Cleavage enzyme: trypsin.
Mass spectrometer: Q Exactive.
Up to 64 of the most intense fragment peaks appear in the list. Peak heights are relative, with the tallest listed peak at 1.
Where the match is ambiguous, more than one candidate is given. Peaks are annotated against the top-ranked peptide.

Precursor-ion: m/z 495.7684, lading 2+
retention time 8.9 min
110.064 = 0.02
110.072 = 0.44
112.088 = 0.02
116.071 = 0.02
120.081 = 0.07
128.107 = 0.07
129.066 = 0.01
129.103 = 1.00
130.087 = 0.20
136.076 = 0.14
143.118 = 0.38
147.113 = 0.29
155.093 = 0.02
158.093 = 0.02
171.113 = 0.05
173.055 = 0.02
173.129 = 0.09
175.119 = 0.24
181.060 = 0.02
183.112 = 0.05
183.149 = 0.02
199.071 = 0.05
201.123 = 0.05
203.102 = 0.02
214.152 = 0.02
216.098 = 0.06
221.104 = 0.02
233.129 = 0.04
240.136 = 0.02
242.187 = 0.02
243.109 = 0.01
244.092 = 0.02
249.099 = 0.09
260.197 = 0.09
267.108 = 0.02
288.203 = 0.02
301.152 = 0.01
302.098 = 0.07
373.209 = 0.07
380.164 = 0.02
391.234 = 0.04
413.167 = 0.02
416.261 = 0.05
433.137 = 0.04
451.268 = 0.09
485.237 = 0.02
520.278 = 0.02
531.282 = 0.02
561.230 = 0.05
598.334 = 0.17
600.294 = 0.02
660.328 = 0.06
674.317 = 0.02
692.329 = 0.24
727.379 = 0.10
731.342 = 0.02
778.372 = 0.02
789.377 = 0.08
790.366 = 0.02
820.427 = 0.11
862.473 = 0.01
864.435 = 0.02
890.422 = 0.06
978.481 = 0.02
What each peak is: 129.103 is y1-H2O, 130.087 is y1-NH3, 143.118 is a2, 147.113 is y1, 171.113 is b2, 242.187 is y2-H2O, 260.197 is y2, 301.152 is internal KGD, 302.098 is internal GDE, 391.234 is y3, 433.137 is internal GDEM, 520.278 is y4, 600.294 is b6, 674.317 is y6-H2O, 692.329 is y6, 731.342 is b7, 820.427 is y7
Candidates:
* GLKGDEMLK (firm, 99%)
Modifications: none
Elemental formula: C42H75N11O14S
Share of listed intensity explained: 50%
Cleavages seen: 6 of 8
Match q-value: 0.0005